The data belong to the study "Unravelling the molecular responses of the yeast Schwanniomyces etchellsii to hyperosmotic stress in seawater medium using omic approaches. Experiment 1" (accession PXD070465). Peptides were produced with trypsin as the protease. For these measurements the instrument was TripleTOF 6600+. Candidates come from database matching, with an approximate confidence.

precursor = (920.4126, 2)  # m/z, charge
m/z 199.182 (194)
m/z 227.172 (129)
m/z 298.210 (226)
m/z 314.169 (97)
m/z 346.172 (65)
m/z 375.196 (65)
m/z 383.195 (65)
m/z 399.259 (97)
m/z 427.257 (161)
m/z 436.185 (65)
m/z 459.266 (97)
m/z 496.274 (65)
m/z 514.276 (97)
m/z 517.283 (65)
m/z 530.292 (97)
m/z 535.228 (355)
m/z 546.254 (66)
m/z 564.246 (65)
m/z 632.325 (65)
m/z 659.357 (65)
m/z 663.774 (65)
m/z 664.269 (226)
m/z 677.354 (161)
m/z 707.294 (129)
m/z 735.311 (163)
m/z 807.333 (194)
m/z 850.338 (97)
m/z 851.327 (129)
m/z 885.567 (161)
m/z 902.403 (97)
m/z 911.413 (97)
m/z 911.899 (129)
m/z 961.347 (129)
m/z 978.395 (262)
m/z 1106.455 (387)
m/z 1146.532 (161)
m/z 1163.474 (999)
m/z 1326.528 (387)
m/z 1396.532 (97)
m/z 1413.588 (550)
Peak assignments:
375.196 → y3 +EAR
535.228 → y4 +C[Carbamidomethyl]
664.269 → y5 +E
735.311 → y6 +A
850.338 → y7 +D
978.395 → y8 +Q
1106.455 → y9 +Q
1163.474 → y10 +G
1326.528 → y11 +Y
663.774 → y11²⁺
1413.588 → y12 +S
707.294 → y12²⁺
807.333 → y14²⁺ +AE
227.172 → b2 +IL
298.210 → b3 +A
427.257 → b4 +E
677.354 → b6 +SY
1396.532 → y12-NH3
496.274 → b5-H2O
199.182 → a2
399.259 → a4
911.413 → prec-H2O²⁺
911.899 → prec-NH3²⁺
314.169 → int LAE
436.185 → int SYGQ
Sequence: ILAESYGQQDAEC[Carbamidomethyl]EAR
Estimated confidence: 99%
PTMs: carbamidomethylation on C13
Formula: C75H118N22O30S
Mass error: +0.1 ppm
Share of listed intensity explained: 79%
Bonds covered: 12 of 15
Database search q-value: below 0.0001
Residues whose order the peaks leave open: E14-R16